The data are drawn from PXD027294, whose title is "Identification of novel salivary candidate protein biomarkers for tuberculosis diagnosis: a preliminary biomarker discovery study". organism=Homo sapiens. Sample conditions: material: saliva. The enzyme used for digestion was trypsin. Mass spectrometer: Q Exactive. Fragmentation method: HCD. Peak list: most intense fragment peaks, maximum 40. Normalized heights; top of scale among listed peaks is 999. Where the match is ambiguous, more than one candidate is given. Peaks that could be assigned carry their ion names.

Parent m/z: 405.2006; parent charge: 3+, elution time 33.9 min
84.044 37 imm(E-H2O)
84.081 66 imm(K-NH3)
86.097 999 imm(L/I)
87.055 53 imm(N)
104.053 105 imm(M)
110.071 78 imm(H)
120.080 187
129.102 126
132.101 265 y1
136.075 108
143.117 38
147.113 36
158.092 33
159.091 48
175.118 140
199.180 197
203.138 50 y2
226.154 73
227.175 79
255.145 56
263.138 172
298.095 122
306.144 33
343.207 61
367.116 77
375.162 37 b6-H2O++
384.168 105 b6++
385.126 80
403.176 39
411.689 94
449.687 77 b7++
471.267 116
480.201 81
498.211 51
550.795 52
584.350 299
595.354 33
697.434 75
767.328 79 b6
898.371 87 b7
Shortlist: {"KNHEEEMLAL": "likely"}